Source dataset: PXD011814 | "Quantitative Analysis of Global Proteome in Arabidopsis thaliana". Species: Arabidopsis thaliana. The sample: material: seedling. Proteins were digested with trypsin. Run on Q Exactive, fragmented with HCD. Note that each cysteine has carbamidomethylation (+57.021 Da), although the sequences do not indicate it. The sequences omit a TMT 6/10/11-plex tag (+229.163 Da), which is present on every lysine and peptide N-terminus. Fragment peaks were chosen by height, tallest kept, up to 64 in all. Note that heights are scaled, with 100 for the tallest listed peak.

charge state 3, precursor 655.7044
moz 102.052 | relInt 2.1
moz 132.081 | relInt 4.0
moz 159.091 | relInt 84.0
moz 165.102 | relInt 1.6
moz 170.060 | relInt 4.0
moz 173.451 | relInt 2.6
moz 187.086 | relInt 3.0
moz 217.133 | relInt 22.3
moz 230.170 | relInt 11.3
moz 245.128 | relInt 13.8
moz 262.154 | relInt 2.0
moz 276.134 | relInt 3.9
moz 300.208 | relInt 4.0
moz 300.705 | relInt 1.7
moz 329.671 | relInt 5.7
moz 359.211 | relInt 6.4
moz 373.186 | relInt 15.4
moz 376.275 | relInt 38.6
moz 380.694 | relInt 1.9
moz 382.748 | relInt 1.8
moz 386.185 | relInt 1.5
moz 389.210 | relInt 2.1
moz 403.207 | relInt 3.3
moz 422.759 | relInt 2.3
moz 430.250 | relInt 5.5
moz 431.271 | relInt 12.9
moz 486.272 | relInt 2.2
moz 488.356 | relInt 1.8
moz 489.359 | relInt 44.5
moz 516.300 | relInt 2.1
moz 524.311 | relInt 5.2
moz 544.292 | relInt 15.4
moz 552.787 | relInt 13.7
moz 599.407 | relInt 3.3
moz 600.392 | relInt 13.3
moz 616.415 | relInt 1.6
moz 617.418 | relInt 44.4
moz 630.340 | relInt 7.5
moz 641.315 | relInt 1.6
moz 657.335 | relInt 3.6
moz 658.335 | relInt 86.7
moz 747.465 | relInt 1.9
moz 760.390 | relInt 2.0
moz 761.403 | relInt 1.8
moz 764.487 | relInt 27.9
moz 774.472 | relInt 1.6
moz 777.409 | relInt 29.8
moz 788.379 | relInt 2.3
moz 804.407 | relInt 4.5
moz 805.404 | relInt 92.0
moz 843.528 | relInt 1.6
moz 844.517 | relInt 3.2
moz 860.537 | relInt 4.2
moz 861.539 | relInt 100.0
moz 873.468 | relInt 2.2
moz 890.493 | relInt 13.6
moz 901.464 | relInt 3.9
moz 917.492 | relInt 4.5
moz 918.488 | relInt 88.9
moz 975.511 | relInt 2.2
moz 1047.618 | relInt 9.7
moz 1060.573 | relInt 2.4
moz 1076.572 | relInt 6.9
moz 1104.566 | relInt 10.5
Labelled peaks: 159.091 = imm W | 217.133 = internal PF-CO | 230.170 = whole tag | 245.128 = internal PF | 276.134 = internal FQ | 359.211 = b1 | 373.186 = internal PFQ | 376.275 = y1 | 382.748 = y4^2 | 422.759 = y5-NH3^2 | 430.250 = b2 | 431.271 = y5^2 | 486.272 = internal PFQL | 489.359 = y2 | 516.300 = a3 | 524.311 = y6^2 | 544.292 = b3 | 599.407 = y3-H2O | 600.392 = y3-NH3 | 617.418 = y3 | 630.340 = a4 | 641.315 = b4-NH3 | 658.335 = b4 | 747.465 = y4-NH3 | 764.487 = y4 | 777.409 = a5 | 788.379 = b5-NH3 | 805.404 = b5 | 844.517 = y5-NH3 | 861.539 = y5 | 890.493 = a6 | 901.464 = b6-NH3 | 918.488 = b6 | 1047.618 = y6 | 1076.572 = a7 | 1104.566 = b7
Putative peptide: EANNFLWPFQLK
Match probability: 99%
Chemical formula: C89[13C]8H143N19[15N]2O22
Monoisotopic mass: 1964.0926 Da
Precursor mass error: -0.6 ppm
Share of listed intensity explained: 91%
Measured neutral mass: 1964.091 Da